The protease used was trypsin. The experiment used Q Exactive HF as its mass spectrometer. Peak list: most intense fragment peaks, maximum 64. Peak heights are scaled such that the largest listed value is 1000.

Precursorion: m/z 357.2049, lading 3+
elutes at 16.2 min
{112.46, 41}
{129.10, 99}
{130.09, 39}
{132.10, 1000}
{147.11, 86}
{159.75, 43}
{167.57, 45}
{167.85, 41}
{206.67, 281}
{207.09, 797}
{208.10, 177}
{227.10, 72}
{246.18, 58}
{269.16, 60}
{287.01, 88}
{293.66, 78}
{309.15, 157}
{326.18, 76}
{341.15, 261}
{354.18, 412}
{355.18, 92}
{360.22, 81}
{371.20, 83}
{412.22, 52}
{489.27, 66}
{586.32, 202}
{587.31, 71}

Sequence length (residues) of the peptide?
Number of residues: 10.

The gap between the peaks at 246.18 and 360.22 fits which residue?
A residue mass of 114.04, that of asparagine (N), matches the observed gap of 114.04.

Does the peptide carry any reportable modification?
No, nothing to report.

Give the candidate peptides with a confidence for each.
KGANLPENVK
Confidence: 99%
Runners-up: none

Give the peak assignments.
147.11: y1, 246.18: y2, 360.22: y3, 489.27: y4, 586.32: y5, 293.66: y5++, 371.20: b4, 129.10: y1-H2O, 130.09: y1-NH3, 354.18: b4-NH3, 341.15: PEN internal